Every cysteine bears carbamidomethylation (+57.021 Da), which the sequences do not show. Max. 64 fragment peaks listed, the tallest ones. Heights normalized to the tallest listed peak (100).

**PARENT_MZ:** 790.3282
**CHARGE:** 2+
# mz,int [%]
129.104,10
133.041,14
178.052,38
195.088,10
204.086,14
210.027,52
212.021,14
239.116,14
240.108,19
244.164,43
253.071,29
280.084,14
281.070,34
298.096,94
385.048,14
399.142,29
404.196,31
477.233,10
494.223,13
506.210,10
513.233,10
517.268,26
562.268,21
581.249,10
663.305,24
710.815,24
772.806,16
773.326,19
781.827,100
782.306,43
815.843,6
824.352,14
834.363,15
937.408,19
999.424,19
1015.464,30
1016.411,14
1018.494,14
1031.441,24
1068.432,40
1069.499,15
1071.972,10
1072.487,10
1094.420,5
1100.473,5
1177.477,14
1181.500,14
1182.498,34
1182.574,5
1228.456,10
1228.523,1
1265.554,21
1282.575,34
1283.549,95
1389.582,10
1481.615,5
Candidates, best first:
- CHTIMNCTGTCPK - firm, 99%
PTMs: only the fixed ones | Monoisotopic mass: 1578.6411 Da | Mass error: +0.5 ppm | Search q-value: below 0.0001 | Observed mass: 1578.642 Da | Residues the ladder does not order: C1-H2, M5-C7, G9-T10, P12-K13
Assignments: 244.164: y2; 404.196: y3; 562.268: y5; 663.305: y6; 1068.432: y9; 1181.500: y10; 1282.575: y11; 298.096: b2; 399.142: b3; 1265.554: y11-NH3; 280.084: b2-H2O; 494.223: b4-H2O; 133.041: a1; 781.827: precursor-NH3^2

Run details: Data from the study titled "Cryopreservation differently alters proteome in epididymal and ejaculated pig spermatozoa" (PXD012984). The sample is from Sus scrofa domesticus. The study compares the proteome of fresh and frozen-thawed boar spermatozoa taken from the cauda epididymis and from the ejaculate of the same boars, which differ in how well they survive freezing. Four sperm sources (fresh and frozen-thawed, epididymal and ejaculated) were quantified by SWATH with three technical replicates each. Recorded for this sample: material: spermatozoa. enzyme=trypsin. Source instrument: TripleTOF 5600.